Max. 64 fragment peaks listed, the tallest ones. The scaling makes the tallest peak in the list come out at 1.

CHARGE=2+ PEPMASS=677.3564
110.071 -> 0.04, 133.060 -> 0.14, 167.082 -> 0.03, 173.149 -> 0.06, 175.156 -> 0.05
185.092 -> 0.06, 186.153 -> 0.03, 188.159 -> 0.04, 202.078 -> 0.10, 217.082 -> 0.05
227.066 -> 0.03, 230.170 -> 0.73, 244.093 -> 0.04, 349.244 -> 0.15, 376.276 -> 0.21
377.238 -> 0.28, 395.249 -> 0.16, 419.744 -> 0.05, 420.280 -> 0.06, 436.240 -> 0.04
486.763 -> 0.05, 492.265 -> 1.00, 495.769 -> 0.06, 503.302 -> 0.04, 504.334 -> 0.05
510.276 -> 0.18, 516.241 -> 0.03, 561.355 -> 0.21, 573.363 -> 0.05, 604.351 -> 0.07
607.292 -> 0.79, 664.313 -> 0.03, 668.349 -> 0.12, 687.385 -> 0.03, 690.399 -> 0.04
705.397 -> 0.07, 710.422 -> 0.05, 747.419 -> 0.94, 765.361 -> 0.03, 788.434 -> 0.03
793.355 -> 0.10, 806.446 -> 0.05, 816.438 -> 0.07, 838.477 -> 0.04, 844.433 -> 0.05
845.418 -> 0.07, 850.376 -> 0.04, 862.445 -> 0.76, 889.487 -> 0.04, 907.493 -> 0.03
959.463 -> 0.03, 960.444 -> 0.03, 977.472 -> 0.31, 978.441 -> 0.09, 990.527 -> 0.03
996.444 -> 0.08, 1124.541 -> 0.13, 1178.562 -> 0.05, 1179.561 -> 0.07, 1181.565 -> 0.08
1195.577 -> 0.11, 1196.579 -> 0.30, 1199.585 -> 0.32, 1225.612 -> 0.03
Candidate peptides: {"(tmt)-FN(deam)N(deam)GEGQK(tmt)": 0.99}
Chemical formula: C53[13C]8H94N12[15N]2O20 | Theoretical neutral mass: 1352.6978 Da | Precursor mass error: +0.3 ppm | Cleavages seen: 7 of 7 | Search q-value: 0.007 | Precursor neutral mass: 1352.698 Da | Order not shown by the fragments: none
Peak identities:
376.28 y1
504.33 y2
561.36 y3
690.40 y4
747.42 y5
862.45 y6
977.47 y7
377.24 b1
492.27 b2
607.29 b3
664.31 b4
793.36 b5
850.38 b6
978.44 b7
844.43 y6-H2O
845.42 y6-NH3
959.46 y7-H2O
349.24 a1
765.36 a5
668.35 prec-H2O²⁺
244.09 int(GEG)
230.17 cleaved tag

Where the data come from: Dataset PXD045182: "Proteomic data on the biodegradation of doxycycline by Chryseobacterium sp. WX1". Sample origin: Chryseobacterium sp. P567. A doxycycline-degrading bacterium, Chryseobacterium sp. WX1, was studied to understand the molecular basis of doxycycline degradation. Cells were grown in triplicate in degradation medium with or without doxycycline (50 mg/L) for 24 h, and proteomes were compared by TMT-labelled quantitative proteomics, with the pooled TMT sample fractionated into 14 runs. Sample details: strain: WX1; material: cells; time: 24 h; medium: doxycycline degradation medium. The digestion used trypsin. Instrument: Orbitrap Exploris 480 (fragmentation by HCD).